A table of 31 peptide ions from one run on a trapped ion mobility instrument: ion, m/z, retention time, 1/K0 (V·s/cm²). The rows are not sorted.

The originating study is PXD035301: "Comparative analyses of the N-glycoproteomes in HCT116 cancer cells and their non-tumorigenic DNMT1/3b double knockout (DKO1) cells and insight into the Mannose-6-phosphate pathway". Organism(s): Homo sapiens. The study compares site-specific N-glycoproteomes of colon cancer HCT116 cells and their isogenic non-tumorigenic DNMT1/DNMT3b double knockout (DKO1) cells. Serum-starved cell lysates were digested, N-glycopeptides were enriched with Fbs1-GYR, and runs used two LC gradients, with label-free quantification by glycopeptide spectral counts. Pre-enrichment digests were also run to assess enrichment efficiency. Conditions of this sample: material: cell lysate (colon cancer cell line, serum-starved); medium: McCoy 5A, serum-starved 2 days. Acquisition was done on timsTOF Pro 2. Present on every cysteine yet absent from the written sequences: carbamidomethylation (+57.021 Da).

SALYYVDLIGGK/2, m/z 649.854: 39.2 min, 1/K0 0.954
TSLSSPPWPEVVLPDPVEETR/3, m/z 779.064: 48.9 min, 1/K0 0.924
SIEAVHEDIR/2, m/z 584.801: 14.1 min, 1/K0 0.937
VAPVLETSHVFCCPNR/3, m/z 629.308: 26.8 min, 1/K0 0.877
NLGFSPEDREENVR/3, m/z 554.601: 18.9 min, 1/K0 0.849
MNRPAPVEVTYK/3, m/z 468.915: 16.4 min, 1/K0 0.734
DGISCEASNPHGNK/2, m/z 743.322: 7.2 min, 1/K0 0.982
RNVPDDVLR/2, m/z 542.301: 9.1 min, 1/K0 0.888
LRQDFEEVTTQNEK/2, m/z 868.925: 16.5 min, 1/K0 1.100
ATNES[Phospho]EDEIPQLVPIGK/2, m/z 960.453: 41.2 min, 1/K0 1.117
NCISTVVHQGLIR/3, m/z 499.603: 24.4 min, 1/K0 0.811
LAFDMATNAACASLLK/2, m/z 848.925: 40.3 min, 1/K0 1.112
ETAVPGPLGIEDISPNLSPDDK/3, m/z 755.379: 42.4 min, 1/K0 0.972
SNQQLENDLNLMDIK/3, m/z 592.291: 37.7 min, 1/K0 0.842
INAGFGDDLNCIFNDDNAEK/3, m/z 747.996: 41.4 min, 1/K0 0.903
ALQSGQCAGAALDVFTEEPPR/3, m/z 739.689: 36.5 min, 1/K0 1.030
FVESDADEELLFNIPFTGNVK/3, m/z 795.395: 50.1 min, 1/K0 1.038
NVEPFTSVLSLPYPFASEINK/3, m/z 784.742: 51.0 min, 1/K0 0.935
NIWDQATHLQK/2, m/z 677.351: 17.5 min, 1/K0 1.002
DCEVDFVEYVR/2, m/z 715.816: 36.7 min, 1/K0 1.019
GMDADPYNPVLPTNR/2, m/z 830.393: 29.4 min, 1/K0 1.042
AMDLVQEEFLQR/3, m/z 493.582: 36.4 min, 1/K0 0.769
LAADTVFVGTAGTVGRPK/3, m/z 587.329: 26.6 min, 1/K0 0.933
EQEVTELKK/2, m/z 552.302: 7.5 min, 1/K0 0.892
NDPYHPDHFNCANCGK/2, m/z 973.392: 11.5 min, 1/K0 1.097
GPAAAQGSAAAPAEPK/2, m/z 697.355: 10.7 min, 1/K0 0.994
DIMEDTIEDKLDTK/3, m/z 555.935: 31.5 min, 1/K0 0.823
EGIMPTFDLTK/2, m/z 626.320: 38.1 min, 1/K0 0.944
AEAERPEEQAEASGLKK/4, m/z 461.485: 9.6 min, 1/K0 0.798
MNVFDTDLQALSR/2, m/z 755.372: 40.0 min, 1/K0 1.031
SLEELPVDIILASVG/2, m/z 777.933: 53.4 min, 1/K0 1.035